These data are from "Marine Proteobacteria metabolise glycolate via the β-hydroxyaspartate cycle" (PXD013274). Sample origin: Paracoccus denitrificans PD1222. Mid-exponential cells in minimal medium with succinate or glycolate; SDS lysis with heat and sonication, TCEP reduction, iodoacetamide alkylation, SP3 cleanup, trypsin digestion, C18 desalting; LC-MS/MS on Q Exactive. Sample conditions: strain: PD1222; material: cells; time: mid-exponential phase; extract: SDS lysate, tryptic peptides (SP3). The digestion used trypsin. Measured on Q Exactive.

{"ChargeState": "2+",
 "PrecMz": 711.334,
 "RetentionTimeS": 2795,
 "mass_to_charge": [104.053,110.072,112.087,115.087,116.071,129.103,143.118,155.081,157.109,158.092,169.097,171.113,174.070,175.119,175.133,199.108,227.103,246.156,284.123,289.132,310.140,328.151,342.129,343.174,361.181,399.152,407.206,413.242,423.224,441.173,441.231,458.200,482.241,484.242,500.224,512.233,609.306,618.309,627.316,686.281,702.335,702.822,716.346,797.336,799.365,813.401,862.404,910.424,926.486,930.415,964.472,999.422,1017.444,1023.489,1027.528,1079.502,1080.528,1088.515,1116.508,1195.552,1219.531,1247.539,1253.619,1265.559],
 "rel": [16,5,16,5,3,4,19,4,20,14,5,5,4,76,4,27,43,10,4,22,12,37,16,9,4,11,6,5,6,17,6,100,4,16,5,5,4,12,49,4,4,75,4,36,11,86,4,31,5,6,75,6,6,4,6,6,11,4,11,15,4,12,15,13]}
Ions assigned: 104.053: immonium M | 112.087: immonium R-NH3 | 143.118: internal GL-CO | 157.109: y1-H2O | 158.092: y1-NH3 | 171.113: internal GL | 175.119: y1 | 289.132: y2-NH3 | 343.174: b3 | 441.173: b4-NH3 | 458.200: b4 | 500.224: b11-H2O 2+ | 686.281: b8 | 702.335: precursor-H2O 2+ | 702.822: precursor-NH3 2+ | 799.365: b9 | 930.415: b10 | 964.472: y10 | 999.422: b11-H2O | 1017.444: b11 | 1079.502: y11 | 1088.515: a12 | 1116.508: b12 | 1247.539: b13 | 1265.559: y13
Plausible peptides:
1) RGEDGGGGLMSVMR: 0.99
Calculated monoisotopic mass: 1420.6551 Da; Matched intensity: 51%; Cleavages seen: 9 of 13; Protein match: coproporphyrinogen oxidase (Pden_1752, A1B2V5); Location: 48-61; Protein's organism: Paracoccus denitrificans; Observed mass: 1420.653 Da; Stretches of unproven order: G2-E3